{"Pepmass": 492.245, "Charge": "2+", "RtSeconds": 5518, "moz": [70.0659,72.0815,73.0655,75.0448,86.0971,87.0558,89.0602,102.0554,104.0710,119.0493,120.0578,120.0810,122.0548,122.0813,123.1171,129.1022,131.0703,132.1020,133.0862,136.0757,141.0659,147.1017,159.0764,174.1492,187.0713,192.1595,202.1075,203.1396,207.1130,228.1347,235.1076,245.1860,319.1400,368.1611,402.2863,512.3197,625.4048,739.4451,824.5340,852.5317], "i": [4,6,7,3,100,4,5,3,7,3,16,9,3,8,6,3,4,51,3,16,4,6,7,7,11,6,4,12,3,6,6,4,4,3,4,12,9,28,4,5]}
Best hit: GELNGFYAL
Reliability: high
Modifications: none | Chemical formula: C46H66N10O14 | Monoisotopic mass: 982.4760 Da | Intensity explained: 58% | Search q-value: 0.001
Identified fragments:
132.1020	y1
203.1396	y2
187.0713	b2
159.0764	a2
207.1130	internal YA-28
228.1347	internal LN
235.1076	internal YA
319.1400	internal NGF
368.1611	internal GFY
86.0971	Imm-L/I
87.0558	Imm-N
102.0554	Imm-E
120.0810	Imm-F
136.0757	Imm-Y

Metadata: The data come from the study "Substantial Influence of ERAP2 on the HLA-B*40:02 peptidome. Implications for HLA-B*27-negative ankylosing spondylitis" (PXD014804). Sample origin: Homo sapiens. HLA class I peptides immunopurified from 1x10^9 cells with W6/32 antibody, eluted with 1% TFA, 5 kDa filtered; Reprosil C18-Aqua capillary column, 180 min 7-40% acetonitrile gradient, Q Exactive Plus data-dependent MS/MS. Conditions of this sample: strain: HMy2.C1R transfected with HLA-B*40:02; material: B lymphoblastoid cells; extract: HLA class I-bound peptides (W6/32 immunoaffinity, acid elution). Digestion: none; peptides measured without protease treatment. Precursor fragmentation: HCD.